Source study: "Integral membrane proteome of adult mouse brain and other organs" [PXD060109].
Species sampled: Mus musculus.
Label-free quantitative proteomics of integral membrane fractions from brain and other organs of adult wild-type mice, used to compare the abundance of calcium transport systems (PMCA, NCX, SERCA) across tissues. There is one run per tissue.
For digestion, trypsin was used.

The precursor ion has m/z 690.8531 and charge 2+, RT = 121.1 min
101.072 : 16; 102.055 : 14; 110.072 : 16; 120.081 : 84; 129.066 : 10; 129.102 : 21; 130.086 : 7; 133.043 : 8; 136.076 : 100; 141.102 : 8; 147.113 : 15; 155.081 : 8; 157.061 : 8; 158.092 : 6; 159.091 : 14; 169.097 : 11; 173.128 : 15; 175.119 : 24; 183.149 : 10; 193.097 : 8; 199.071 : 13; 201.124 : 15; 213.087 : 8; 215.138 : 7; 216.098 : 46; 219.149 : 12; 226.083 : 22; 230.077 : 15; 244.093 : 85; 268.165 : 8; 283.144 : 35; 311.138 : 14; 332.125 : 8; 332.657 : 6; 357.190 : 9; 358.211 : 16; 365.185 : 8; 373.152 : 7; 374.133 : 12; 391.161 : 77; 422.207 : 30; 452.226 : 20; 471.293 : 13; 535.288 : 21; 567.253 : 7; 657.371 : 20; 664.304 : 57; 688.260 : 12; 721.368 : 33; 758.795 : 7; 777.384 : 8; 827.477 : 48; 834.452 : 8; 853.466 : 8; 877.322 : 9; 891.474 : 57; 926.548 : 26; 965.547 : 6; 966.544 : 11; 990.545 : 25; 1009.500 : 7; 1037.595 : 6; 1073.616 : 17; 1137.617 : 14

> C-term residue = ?
K, that is, lysine.

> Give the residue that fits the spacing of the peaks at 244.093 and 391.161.
The distance between the peaks is 147.068, which fits the residue mass of phenylalanine (F), 147.068.

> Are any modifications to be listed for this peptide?
Yes, report oxidation on M10.

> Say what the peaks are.
147.11 = y1 +K, 365.19 = y3 +M[Oxidation]A, 422.21 = y4 +G, 535.29 = y5 +L, 721.37 = y6 +W, 834.45 = y7 +L, 891.47 = y8 +G, 990.55 = y9 +V, 1137.62 = y10 +F, 244.09 = b2 +NE, 391.16 = b3 +F, 129.10 = y1-H2O, 130.09 = y1-NH3, 201.12 = y2-NH3, 471.29 = y5-CH4SO, 657.37 = y6-CH4SO, 827.48 = y8-CH4SO, 926.55 = y9-CH4SO, 1073.62 = y10-CH4SO, 226.08 = b2-H2O, 373.15 = b3-H2O, 374.13 = b3-NH3, 216.10 = a2, 357.19 = int GLW, 102.06 = immonium E, 120.08 = immonium F, 159.09 = immonium W

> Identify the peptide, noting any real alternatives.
{"NEFVGLWLGM[Oxidation]AK": 0.99}

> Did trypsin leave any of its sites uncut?
No missed sites.